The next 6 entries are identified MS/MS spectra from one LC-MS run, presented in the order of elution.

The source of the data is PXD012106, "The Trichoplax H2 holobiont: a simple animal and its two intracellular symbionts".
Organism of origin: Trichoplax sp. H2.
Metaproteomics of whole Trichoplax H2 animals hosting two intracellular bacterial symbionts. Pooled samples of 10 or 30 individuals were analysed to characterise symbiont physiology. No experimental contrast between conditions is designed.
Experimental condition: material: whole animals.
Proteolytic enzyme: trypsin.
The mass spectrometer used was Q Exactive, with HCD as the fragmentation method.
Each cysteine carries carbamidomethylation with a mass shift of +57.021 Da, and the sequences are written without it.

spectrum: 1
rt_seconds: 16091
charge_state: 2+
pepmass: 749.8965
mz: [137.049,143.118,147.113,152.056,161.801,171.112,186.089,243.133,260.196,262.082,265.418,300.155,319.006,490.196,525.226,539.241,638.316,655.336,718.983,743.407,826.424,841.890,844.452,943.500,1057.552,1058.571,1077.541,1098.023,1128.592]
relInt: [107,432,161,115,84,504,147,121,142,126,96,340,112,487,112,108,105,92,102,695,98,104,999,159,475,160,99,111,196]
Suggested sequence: GLEAANVTGPNGTAVK, strong, 90%
Monoisotopic mass: 1497.7787 Da
Intensity explained: 66%
Protein: CSD domain-containing protein (TRIADDRAFT_64023, B3RZU4)
Location: 89-104
Neutral mass: 1497.778 Da
Fragment ions:
- a2, 143.118
- y1, 147.113
- b2, 171.112
- int. AN, 186.089
- int. LE, 243.133
- b3, 300.155
- b6-NH3, 539.241
- b7-NH3, 638.316
- b7, 655.336
- y8, 743.407
- y9, 844.452
- y11, 1057.552
- y12, 1128.592

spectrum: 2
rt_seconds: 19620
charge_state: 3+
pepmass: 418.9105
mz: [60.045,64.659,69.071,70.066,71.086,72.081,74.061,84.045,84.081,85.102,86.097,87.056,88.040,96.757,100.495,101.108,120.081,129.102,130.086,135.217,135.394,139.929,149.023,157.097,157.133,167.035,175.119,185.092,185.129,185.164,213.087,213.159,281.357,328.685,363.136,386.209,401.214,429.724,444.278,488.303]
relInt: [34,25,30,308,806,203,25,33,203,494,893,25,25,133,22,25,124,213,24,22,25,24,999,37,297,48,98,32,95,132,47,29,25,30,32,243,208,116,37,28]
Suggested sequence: AIIVSPDAGGAKR, strong, 90%
Monoisotopic mass: 1253.7092 Da
Intensity explained: 41%
Protein: Ribose-phosphate pyrophosphokinase 2 (TRIADDRAFT_25357, B3RXQ0)
Location: 167-179
Neutral mass: 1253.710 Da
Fragment ions:
- S immonium, 60.045
- P immonium, 70.066
- V immonium, 72.081
- K-NH3 immonium, 84.081
- L/I immonium, 86.097
- D immonium, 88.040
- K immonium, 101.108
- a2, 157.133
- y1, 175.119
- b2, 185.129
- y8++, 386.209
- y9++, 429.724

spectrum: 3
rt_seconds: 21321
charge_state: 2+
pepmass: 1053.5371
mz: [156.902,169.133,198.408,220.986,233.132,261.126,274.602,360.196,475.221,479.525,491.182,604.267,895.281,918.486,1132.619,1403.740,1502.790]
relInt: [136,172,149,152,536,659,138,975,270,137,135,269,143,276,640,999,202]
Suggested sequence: M(+15.99)LVDEVGDVTITNDGATVLK, strong, 90%
Monoisotopic mass: 2105.0562 Da
Intensity explained: 81%
Protein: T-complex protein 1 subunit alpha (TRIADDRAFT_63350, B3S2A0)
Location: 47-66
Neutral mass: 2105.060 Da
Fragment ions:
- a2, 233.132
- b2, 261.126
- b3, 360.196
- b4, 475.221
- b5, 604.267
- y9, 918.486
- y11, 1132.619
- y14, 1403.740
- y15, 1502.790

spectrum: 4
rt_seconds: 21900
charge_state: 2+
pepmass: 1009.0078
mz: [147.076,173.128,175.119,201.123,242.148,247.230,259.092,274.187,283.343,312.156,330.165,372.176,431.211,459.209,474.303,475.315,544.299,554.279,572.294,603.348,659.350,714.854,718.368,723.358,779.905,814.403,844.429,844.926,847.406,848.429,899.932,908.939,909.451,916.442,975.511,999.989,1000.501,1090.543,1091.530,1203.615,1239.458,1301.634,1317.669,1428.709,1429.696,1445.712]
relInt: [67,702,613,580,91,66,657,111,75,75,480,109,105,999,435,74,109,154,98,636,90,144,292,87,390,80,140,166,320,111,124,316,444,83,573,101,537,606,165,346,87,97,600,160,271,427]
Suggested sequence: SIEEIQNLDKEDESLVR, very strong, 99%
Monoisotopic mass: 2016.0011 Da
Intensity explained: 91%
Protein: Rho GDP-dissociation inhibitor 3 (TRIADDRAFT_63598, B3RMN3)
Location: 24-40
Neutral mass: 2016.001 Da
Fragment ions:
- a2, 173.128
- y1, 175.119
- b2, 201.123
- int. IQ, 242.148
- int. EE, 259.092
- y2, 274.187
- b3-H2O, 312.156
- b3, 330.165
- int. IEE, 372.176
- a4, 431.211
- b4, 459.209
- y4, 474.303
- a5, 544.299
- b5-H2O, 554.279
- b5, 572.294
- y5, 603.348
- y12-NH3++, 714.854
- y6, 718.368
- y12++, 723.358
- y13++, 779.905
- b7, 814.403
- y14++, 844.429
- y14++ isotope, 844.926
- y7, 847.406
- y15-H2O++, 899.932
- y15++, 908.939
- b8-H2O, 909.451
- y8, 975.511
- parent-H2O++, 999.989
- parent-NH3++, 1000.501
- y9, 1090.543
- y10, 1203.615
- y11, 1317.669
- y12-NH3, 1428.709
- y12, 1445.712

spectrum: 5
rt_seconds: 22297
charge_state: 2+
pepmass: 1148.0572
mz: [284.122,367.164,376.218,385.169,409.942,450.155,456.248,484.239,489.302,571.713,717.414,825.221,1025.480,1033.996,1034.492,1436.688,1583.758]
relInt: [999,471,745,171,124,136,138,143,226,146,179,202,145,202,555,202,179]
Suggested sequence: EVPADTVFSQDEM(+15.99)IDIIGATK, strong, 90%
Monoisotopic mass: 2294.0988 Da
Intensity explained: 64%
Protein: 60S ribosomal protein L3 (TRIADDRAFT_63703, B3RMI6)
Location: 210-230
Neutral mass: 2294.100 Da
Fragment ions:
- int. PAD, 284.122
- y4, 376.218
- int. PADT, 385.169
- int. PADTV, 484.239
- y5, 489.302
- y7, 717.414
- y19-NH3++, 1025.480
- y19++, 1033.996
- y13, 1436.688
- y14, 1583.758

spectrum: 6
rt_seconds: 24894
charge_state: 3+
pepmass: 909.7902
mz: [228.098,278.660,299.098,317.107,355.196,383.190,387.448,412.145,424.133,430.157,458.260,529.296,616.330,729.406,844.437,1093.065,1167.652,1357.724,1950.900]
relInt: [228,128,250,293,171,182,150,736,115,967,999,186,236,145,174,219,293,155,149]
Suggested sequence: (+42.01)-ANSDIPEGVLFGM(+15.99)GNPLLDISAPVDK, strong, 90%
Monoisotopic mass: 2726.3473 Da
Intensity explained: 88%
Protein: Adenosine kinase (TRIADDRAFT_50549, B3S1W1)
Location: 2-27
Neutral mass: 2726.349 Da
Fragment ions:
- b2, 228.098
- int. NSD-H2O, 299.098
- int. NSD, 317.107
- int. SAPV, 355.196
- int. PEGV, 383.190
- b4-H2O, 412.145
- b4, 430.157
- y4, 458.260
- y5, 529.296
- y6, 616.330
- y7, 729.406
- y8, 844.437
- y21++, 1093.065
- y11, 1167.652